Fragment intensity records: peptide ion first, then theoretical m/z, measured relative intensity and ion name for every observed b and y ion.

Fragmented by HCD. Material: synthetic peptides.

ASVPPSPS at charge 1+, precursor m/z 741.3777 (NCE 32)
```
203.103/999 (y2)
290.135/130 (y3)
355.198/230 (b4)
387.187/779 (y4)
452.250/70 (b5)
539.282/90 (b6)
```

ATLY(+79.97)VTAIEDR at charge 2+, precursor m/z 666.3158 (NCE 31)
```
173.092/140 (b2)
175.119/180 (y1)
286.176/60 (b3)
290.146/170 (y2)
419.188/300 (y3)
529.206/220 (b4)
532.273/320 (y4)
580.273/390 (y9++)
603.310/470 (y5)
628.274/80 (b5)
630.797/60 (y10++)
704.357/999 (y6)
729.322/30 (b6)
800.359/20 (b7)
803.426/799 (y7)
1046.455/839 (y8)
1159.539/220 (y9)
```

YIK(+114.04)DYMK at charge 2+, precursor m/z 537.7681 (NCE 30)
```
147.113/160 (y1)
277.155/90 (b2)
278.153/80 (y2)
399.694/20 (y5++)
441.217/120 (y3)
456.236/100 (y6++)
519.293/40 (b3)
556.244/160 (y4)
634.320/40 (b4)
797.383/30 (b5)
798.381/999 (y5)
911.466/190 (y6)
928.423/20 (b6)
```

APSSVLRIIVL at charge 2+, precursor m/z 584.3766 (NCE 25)
```
132.102/130 (y1)
169.097/200 (b2)
231.170/599 (y2)
256.129/110 (b3)
343.161/50 (b4)
344.254/30 (y3)
356.211/50 (b7++)
412.753/300 (b8++)
442.230/110 (b5)
457.338/10 (y4)
469.295/779 (b9++)
500.332/10 (y9++)
518.829/999 (b10++)
548.858/639 (y10++)
555.314/40 (b6)
613.440/120 (y5)
711.415/70 (b7)
726.524/320 (y6)
824.499/240 (b8)
825.592/70 (y7)
912.624/150 (y8)
937.583/649 (b9)
999.656/380 (y9)
1036.651/150 (b10)
1096.709/20 (y10)
```

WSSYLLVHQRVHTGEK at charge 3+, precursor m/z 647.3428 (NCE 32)
```
147.113/500 (y1)
274.119/227 (b2)
276.155/91 (y2)
333.177/136 (y3)
434.225/363 (y4)
477.759/91 (y8++)
546.289/318 (y9++)
571.283/182 (y5)
595.823/363 (y10++)
652.365/636 (y11++)
670.352/45 (y6)
708.907/500 (y12++)
790.439/409 (y13++)
804.426/45 (b13++)
826.453/182 (y7)
833.955/999 (y14++)
877.471/863 (y15++)
954.512/136 (y8)
1091.570/272 (y9)
1190.639/136 (y10)
```

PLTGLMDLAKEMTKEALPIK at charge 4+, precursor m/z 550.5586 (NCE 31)
```
147.113/430 (y1)
211.144/569 (b2)
260.197/60 (y2)
312.192/120 (b3)
357.250/639 (y3)
369.213/110 (b4)
399.758/60 (y7++)
450.282/30 (y8++)
453.595/40 (y12+++)
470.334/90 (y4)
482.297/300 (b5)
491.290/150 (y13+++)
515.802/60 (y9++)
529.632/60 (y14+++)
541.371/230 (y5)
553.621/40 (b15+++)
573.312/400 (y15+++)
577.300/30 (b16+++)
580.323/110 (y10++)
585.315/80 (b11++)
611.007/170 (y16+++)
613.338/90 (b6)
614.995/50 (b17+++)
630.014/270 (y17+++)
644.371/260 (y11++)
647.346/70 (b18+++)
650.836/20 (b12++)
663.697/999 (y18+++)
670.413/320 (y6)
679.889/450 (y12++)
685.041/30 (b19+++)
701.391/200 (y19+++)
728.365/310 (b7)
736.431/230 (y13++)
765.407/20 (b14++)
793.945/500 (y14++)
798.508/80 (y7)
841.449/60 (b8)
859.465/539 (y15++)
865.447/80 (b16++)
899.556/80 (y8)
912.486/40 (b9)
916.007/80 (y16++)
921.989/60 (b17++)
944.518/260 (y17++)
995.042/110 (y18++)
1030.597/60 (y9)
1159.639/70 (y10)
1287.734/20 (y11)
1358.771/10 (y12)
```

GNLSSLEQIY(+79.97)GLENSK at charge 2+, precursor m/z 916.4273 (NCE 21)
```
147.113/30 (y1)
172.072/100 (b2)
234.145/130 (y2)
285.156/180 (b3)
348.188/260 (y3)
372.188/230 (b4)
459.220/50 (b5)
477.230/320 (y4)
572.304/230 (b6)
590.314/40 (y5)
647.336/500 (y6)
701.346/240 (b7)
730.837/50 (y12++)
774.353/310 (y13++)
829.405/190 (b8)
830.895/420 (y14++)
890.366/999 (y7)
942.489/390 (b9)
1003.450/400 (y8)
1131.508/320 (y9)
1185.519/260 (b10)
1242.540/180 (b11)
1260.551/509 (y10)
1355.624/150 (b12)
1373.635/220 (y11)
1460.667/300 (y12)
1484.667/120 (b13)
1547.699/120 (y13)
1598.710/80 (b14)
```

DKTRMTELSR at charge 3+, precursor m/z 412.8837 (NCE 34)
```
175.119/190 (y1)
244.129/20 (b2)
251.143/30 (b4++)
262.151/80 (y2)
375.235/130 (y3)
446.737/70 (y7++)
488.250/120 (b8++)
497.261/999 (y8++)
501.278/10 (b4)
504.278/100 (y4)
561.308/60 (y9++)
605.325/60 (y5)
736.366/40 (y6)
```

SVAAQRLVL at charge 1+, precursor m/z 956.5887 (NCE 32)
```
187.108/140 (b2)
258.145/270 (b3)
329.182/290 (b4)
457.241/180 (b5)
500.355/160 (y4)
613.342/999 (b6)
628.414/120 (y5)
699.451/110 (y6)
726.426/500 (b7)
825.494/839 (b8)
```

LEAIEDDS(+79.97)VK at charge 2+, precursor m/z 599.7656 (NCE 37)
```
147.113/350 (y1)
243.134/999 (b2)
246.181/120 (y2)
314.171/310 (b3)
413.180/60 (y3)
528.207/120 (y4)
643.233/80 (y5)
772.276/70 (y6)
885.360/50 (y7)
956.397/120 (y8)
```

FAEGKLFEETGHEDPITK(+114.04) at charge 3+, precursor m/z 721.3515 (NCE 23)
```
219.113/120 (b2)
261.156/849 (y1)
344.187/50 (y5++)
348.155/40 (b3)
362.203/999 (y2)
405.177/20 (b4)
475.287/10 (y3)
477.238/10 (y7++)
505.749/10 (y8++)
526.258/20 (b9++)
533.272/40 (b5)
556.273/30 (y9++)
572.340/320 (y4)
605.293/10 (b11++)
646.356/50 (b6)
673.822/40 (b12++)
738.344/60 (b13++)
758.849/30 (y12++)
793.424/30 (b7)
795.857/619 (b14++)
815.391/40 (y13++)
816.410/30 (y6)
844.384/130 (b15++)
900.926/759 (b16++)
907.950/40 (y15++)
922.467/30 (b8)
951.449/400 (b17++)
953.469/30 (y7)
972.471/70 (y16++)
1051.510/20 (b9)
1152.557/10 (b10)
1590.707/20 (b14)
```

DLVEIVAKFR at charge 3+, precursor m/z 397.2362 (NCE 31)
```
175.119/160 (y1)
229.118/999 (b2)
261.163/80 (y4++)
310.698/220 (y5++)
322.187/160 (y2)
328.187/30 (b3)
367.240/340 (y6++)
431.761/360 (y7++)
450.282/210 (y3)
481.295/400 (y8++)
521.319/879 (y4)
620.388/959 (y5)
733.472/659 (y6)
862.515/240 (y7)
```

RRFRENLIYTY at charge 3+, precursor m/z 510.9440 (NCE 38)
```
157.108/20 (b2++)
182.081/999 (y1)
283.129/340 (y2)
308.693/150 (b4++)
373.214/20 (b5++)
430.236/310 (b6++)
446.192/20 (y3)
486.778/679 (b7++)
543.320/629 (b8++)
624.852/240 (b9++)
```